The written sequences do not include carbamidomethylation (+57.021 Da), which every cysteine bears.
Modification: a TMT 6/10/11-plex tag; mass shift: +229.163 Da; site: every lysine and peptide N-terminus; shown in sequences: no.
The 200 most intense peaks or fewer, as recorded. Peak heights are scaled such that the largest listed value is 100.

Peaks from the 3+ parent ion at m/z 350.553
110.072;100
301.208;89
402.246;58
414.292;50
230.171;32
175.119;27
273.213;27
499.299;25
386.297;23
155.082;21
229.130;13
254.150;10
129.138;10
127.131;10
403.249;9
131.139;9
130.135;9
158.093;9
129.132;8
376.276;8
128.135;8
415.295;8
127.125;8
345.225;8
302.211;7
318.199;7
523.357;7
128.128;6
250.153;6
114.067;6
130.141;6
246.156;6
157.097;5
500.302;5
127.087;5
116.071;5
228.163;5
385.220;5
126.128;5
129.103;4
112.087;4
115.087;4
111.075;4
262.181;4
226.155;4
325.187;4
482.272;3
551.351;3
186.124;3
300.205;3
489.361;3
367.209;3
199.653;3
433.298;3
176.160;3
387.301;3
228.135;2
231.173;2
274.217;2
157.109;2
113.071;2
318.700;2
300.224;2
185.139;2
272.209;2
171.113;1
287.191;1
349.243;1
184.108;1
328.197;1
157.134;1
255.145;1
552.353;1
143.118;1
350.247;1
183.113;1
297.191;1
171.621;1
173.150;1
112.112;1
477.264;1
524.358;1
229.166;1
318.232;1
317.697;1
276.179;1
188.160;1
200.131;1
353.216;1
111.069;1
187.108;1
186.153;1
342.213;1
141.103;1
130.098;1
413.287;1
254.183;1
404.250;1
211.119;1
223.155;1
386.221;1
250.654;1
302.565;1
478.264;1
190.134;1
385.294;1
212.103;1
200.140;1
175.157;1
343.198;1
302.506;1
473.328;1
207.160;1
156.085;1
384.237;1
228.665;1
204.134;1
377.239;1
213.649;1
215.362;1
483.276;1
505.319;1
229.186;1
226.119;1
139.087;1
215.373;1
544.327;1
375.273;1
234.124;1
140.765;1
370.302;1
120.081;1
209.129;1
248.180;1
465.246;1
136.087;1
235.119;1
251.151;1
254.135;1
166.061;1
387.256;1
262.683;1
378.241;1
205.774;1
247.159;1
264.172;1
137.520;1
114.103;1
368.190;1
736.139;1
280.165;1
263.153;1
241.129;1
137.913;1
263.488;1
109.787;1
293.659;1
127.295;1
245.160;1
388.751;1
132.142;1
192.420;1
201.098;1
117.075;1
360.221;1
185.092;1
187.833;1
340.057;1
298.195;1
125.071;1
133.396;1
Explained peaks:
110.072	immonium H
111.075	immonium H iso1
112.087	immonium R-17
126.128	reporter ion
127.087	int. PG-28
127.125	reporter ion
127.131	reporter ion
128.128	reporter ion
128.135	reporter ion
129.103	int. GV-28
129.132	reporter ion
129.138	reporter ion
130.135	reporter ion
130.141	reporter ion
131.139	reporter ion
132.142	reporter ion iso1
143.118	int. VA-28
155.082	int. PG
156.085	int. PG iso1
157.097	int. GV
157.109	y1-18
158.093	y1-17
171.113	int. VA
175.119	y1
223.155	int. LH-28
228.135	int. GVA
229.130	y2-17
230.171	cleaved tag
231.173	cleaved tag iso1
235.119	int. HP
246.156	y2
247.159	y2 iso1
250.153	y5(2+)
250.654	y5(2+) iso1
251.151	int. LH
254.150	int. PGV
273.213	a1
274.217	a1 iso1
276.179	b3(2+)
301.208	b1
302.211	b1 iso1
325.187	int. PGVA
328.197	y3-17
345.225	y3
353.216	b5(2+)
384.237	y4-18
385.220	y4-17
386.221	y4-17 iso1
386.297	a2
387.301	a2 iso1
402.246	y4
403.249	y4 iso1
404.250	y4 iso2
414.292	b2
415.295	b2 iso1
482.272	y5-17
483.276	y5-17 iso1
499.299	y5
500.302	y5 iso1
523.357	a3
524.358	a3 iso1
551.351	b3
552.353	b3 iso1
Best match: ALHPGVAR, probability 0.99
Mods: only the fixed ones
Formula: C44[13C]4H81N14[15N]O11
Bond coverage: 7 of 7
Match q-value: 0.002
Protein: Retinol dehydrogenase 13 (Rdh13, Q8CEE7)
Position in protein: 227-234
Taxon: Mus musculus
Measured neutral mass: 1048.637 Da
Peptide ends: one end was not made by the enzyme
Order not shown by the fragments: none

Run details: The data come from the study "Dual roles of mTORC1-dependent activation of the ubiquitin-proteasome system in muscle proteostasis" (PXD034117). Sample origin: Mus musculus. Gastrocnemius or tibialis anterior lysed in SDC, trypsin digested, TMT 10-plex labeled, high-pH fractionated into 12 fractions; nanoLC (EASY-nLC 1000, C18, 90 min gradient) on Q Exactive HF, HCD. Recorded for this sample: material: skeletal muscle. The protein sample was treated with trypsin for digestion. What were the spectra measured on? Q Exactive HF.